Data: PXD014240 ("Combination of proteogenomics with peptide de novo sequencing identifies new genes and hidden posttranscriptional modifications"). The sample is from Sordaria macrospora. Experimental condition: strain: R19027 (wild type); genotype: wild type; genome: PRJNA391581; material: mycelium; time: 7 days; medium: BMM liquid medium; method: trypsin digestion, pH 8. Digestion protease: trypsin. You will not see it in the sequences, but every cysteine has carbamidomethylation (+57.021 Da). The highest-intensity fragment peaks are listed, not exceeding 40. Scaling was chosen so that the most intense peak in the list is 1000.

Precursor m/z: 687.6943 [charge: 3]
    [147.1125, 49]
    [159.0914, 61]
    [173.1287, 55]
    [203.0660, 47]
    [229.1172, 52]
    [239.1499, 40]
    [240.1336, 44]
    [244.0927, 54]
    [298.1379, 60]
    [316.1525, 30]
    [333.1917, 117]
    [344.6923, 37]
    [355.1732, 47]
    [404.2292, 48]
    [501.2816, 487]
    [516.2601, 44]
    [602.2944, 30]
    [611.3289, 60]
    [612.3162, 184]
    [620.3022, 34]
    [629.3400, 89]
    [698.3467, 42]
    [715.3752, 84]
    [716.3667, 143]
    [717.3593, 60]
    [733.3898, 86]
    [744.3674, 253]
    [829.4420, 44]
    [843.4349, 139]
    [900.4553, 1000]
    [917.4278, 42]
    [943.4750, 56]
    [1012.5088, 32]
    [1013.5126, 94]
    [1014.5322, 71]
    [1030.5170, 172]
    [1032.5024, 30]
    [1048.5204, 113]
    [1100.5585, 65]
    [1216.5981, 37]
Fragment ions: 147.1125 = y1, 159.0914 = Imm-W, 203.0660 = internal-DS, 229.1172 = internal-LD, 239.1499 = b2-H2O, 240.1336 = b2-NH3, 244.0927 = internal-DQ, 298.1379 = internal-LDS-H2O, 316.1525 = internal-LDS, 333.1917 = y2, 355.1732 = internal-PAW, 404.2292 = b3, 501.2816 = y4, 516.2601 = b9-NH3^2, 602.2944 = b5-H2O, 612.3162 = y5-NH3, 620.3022 = b5, 629.3400 = y5, 715.3752 = b6-H2O, 716.3667 = b6-NH3, 733.3898 = b6, 744.3674 = y6, 829.4420 = b7-NH3, 843.4349 = y7, 900.4553 = y8, 1030.5170 = b9-H2O, 1048.5204 = b9
Potential peptides:
- QKFSEILDSIGVDQPAWK (prob. 99%)
PTMs: none
Formula: C94H145N23O29
Mass error: +1.6 ppm
Explained intensity: 84%
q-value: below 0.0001
Taxon: Sordaria macrospora